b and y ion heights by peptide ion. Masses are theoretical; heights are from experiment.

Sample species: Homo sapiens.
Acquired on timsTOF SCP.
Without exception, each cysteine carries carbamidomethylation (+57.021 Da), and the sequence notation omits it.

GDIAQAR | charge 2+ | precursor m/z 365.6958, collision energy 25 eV
(374.215, 100) [y3] (556.273, 56) [b6] (445.252, 45) [y4] (246.156, 44) [y2]
(558.336, 21) [y5]

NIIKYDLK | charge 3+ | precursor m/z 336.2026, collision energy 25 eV
(538.287, 100) [y4] (333.695, 76) [y5++] (375.224, 71) [y3] (666.382, 54) [y5]
(260.197, 48) [y2] (779.466, 44) [y6]

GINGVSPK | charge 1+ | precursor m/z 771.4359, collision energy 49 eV
(331.198, 100) [y3] (285.156, 77) [b3] (601.330, 75) [y6] (244.166, 66) [y2]
(528.278, 65) [b6] (342.177, 62) [b4] (430.266, 55) [y4] (441.246, 54) [b5]
(487.287, 47) [y5]

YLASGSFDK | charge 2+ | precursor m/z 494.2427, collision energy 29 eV
(711.331, 100) [y7] (553.262, 74) [y5] (409.208, 56) [y3] (277.155, 54) [b2]
(262.140, 51) [y2] (640.294, 43) [y6] (824.415, 30) [y8]

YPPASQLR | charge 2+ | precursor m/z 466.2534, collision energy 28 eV
(671.383, 100) [y6] (574.331, 93) [y5] (261.123, 72) [b2] (503.294, 65) [y4]
(757.388, 59) [b7] (768.436, 55) [y7] (416.262, 41) [y3]

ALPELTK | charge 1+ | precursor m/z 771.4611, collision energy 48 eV
(587.340, 100) [y5] (361.245, 62) [y3] (625.356, 59) [b6] (411.224, 48) [b4]
(490.287, 34) [y4] (524.308, 22) [b5] (700.424, 7) [y6]

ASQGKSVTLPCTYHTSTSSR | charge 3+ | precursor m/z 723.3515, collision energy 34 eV
(848.902, 100) [y15++] (759.400, 92) [b8] (775.369, 88) [y7] (537.263, 77) [y5]
(648.786, 74) [y11++] (469.720, 64) [y8++] (638.310, 64) [y6] (755.851, 40) [y13++]
(658.352, 36) [b7] (1296.564, 27) [y11] (872.484, 22) [b9]